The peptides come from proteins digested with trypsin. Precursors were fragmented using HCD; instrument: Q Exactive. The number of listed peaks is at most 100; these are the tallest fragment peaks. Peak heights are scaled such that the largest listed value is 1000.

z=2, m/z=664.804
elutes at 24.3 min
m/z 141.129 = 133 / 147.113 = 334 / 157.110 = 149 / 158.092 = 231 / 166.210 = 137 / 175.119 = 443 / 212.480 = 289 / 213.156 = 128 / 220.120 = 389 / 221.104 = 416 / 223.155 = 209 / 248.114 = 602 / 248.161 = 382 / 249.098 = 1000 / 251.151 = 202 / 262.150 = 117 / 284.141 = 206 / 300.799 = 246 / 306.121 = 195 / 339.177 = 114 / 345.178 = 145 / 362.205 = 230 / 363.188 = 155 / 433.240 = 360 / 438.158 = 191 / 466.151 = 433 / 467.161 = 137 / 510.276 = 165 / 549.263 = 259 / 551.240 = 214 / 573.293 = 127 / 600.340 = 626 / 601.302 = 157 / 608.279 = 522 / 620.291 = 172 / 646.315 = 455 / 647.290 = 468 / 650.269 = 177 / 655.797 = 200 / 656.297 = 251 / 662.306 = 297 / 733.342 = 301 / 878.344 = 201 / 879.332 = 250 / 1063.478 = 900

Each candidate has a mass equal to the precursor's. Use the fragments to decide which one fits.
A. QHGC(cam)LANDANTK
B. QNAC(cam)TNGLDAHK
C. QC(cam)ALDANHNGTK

Answer: A (QHGC(cam)LANDANTK). Matched b and y ions per candidate: 7 for A, 1 for B and 2 for C.

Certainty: confident
Matched peaks: 147.113 (y1) | 248.114 (b2-H2O) | 248.161 (y2) | 249.098 (b2-NH3) | 306.121 (b3-NH3) | 345.178 (y3-NH3) | 362.205 (y3) | 433.240 (y4) | 466.151 (b4-NH3) | 650.269 (b6-NH3) | 655.797 (precursor-H2O 2+) | 656.297 (precursor-NH3 2+) | 662.306 (y6) | 733.342 (y7) | 878.344 (b8-H2O) | 879.332 (b8-NH3) | 1063.478 (y10)